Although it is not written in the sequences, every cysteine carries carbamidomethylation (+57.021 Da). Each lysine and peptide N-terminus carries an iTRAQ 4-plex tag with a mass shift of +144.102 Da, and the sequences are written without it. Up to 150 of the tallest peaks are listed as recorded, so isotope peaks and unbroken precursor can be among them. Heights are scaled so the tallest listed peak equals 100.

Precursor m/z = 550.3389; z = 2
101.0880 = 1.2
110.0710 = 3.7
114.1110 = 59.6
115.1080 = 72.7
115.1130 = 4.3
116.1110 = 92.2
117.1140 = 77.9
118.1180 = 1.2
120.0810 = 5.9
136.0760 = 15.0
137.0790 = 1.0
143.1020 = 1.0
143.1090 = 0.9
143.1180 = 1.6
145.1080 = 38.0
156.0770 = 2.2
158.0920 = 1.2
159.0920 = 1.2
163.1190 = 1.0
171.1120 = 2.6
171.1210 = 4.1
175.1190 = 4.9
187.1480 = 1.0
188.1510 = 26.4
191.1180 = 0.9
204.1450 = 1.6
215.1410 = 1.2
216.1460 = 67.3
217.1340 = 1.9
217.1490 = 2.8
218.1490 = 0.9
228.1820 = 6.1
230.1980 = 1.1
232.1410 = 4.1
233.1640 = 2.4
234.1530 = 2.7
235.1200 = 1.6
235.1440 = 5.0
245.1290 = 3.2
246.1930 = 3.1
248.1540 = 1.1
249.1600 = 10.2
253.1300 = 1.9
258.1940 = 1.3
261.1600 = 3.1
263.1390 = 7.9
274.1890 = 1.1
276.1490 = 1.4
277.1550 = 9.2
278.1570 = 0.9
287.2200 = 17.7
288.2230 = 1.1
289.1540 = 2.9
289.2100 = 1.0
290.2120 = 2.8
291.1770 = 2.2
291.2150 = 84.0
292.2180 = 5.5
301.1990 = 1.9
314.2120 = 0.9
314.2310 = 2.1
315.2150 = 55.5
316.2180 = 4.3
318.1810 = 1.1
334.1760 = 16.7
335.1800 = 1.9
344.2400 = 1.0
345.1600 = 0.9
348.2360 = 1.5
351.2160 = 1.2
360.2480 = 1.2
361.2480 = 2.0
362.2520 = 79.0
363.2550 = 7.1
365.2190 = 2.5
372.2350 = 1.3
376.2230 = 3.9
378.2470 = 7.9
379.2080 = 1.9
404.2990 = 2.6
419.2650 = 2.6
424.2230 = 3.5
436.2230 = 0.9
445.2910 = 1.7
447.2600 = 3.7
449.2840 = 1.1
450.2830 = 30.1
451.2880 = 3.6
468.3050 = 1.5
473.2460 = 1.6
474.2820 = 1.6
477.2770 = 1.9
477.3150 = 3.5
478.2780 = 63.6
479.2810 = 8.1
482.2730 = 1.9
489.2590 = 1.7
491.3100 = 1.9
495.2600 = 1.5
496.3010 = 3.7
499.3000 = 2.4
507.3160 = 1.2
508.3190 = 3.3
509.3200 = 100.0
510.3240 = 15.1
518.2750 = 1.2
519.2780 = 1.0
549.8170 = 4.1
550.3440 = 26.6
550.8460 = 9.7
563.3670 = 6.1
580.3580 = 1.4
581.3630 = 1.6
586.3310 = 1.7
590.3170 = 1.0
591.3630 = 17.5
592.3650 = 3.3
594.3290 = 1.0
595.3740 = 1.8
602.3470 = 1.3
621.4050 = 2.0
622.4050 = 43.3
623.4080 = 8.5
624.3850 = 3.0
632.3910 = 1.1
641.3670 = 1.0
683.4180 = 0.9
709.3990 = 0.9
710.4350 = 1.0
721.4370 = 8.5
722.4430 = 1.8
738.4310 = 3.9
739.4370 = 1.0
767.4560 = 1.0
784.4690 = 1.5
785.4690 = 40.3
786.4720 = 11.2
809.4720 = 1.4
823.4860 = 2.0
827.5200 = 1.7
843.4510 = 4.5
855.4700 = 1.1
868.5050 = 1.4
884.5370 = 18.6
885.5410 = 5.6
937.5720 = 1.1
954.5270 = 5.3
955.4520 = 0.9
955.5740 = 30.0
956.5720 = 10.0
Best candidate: AVYIFAK [99%]
Precursor mass error: -4.4 ppm
Intensity explained: 83%
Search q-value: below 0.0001
Observed mass: 1098.663 Da
Stretches of unproven order: none
Fragment assignments:
  114.11 tag reporter
  115.11 tag reporter
  115.11 tag reporter
  116.11 tag reporter
  117.11 tag reporter
  118.12 tag reporter isotope
  120.08 immonium F
  136.08 immonium Y
  137.08 immonium Y isotope
  145.11 whole tag
  188.15 a1
  216.15 b1
  217.15 b1 isotope
  233.16 internal-IF-CO
  235.14 internal-VY-CO
  249.16 internal-YI-CO
  261.16 internal-IF
  263.14 internal-VY
  274.19 y1-NH3
  277.16 internal-YI
  278.16 internal-YI isotope
  287.22 a2
  288.22 a2 isotope
  291.22 y1
  292.22 y1 isotope
  315.22 b2
  316.22 b2 isotope
  344.24 y2-H2O
  362.25 y2
  363.26 y2 isotope
  376.22 internal-VYI
  424.22 internal-YIF
  450.28 a3
  451.29 a3 isotope
  478.28 b3
  479.28 b3 isotope
  491.31 y3-H2O
  495.26 internal-YIFA
  509.32 y3
  510.32 y3 isotope
  550.34 precursor++
  550.85 precursor++ isotope
  563.37 a4
  591.36 b4
  592.37 b4 isotope
  622.41 y4
  623.41 y4 isotope
  710.44 a5
  738.43 b5
  739.44 b5 isotope
  785.47 y5
  786.47 y5 isotope
  809.47 b6
  884.54 y6
  885.54 y6 isotope

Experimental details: Derived from Mus musculus. Sample details: material: sperm; itraq mix: Cmtm4 knockout and wild type. The digest was prepared with trypsin. The experiment used Q Exactive as its mass spectrometer.